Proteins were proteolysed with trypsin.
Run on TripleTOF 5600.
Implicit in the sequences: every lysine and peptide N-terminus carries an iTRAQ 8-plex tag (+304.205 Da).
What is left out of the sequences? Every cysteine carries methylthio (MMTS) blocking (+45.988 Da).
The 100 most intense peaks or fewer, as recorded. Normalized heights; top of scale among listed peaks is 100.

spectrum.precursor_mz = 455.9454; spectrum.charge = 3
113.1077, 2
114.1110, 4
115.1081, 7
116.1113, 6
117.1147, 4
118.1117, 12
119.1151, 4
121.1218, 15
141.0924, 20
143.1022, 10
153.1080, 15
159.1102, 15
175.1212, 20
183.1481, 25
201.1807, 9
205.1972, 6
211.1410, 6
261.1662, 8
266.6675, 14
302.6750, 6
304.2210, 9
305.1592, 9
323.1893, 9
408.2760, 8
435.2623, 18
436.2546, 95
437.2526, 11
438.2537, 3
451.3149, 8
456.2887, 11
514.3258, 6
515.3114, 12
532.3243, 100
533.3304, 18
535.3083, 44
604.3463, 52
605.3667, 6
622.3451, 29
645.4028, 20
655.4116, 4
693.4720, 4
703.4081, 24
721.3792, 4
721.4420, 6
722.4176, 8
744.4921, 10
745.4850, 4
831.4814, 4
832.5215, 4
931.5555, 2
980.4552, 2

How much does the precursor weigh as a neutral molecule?
1364.814 Da, which is the difference m/z − 1.00728 multiplied by 3.

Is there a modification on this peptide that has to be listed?
None.

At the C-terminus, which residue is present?
Arginine, R.

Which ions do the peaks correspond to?
ion	m/z
y4	532.3243
b1	436.2546
b3-H2O	604.3463
b3	622.3451
b4-H2O	703.4081
y1	175.1212
y5	645.4028
y4 isotope	533.3304
reporter	121.1218
y4++	266.6675
reporter	118.1117
y2-NH3	305.1592
reporter	115.1081
reporter	116.1113
reporter	119.1151
reporter	114.1110
reporter	117.1147
reporter	113.1077
b6	931.5555

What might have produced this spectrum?
MVSVLPIFR
How sure: 0.99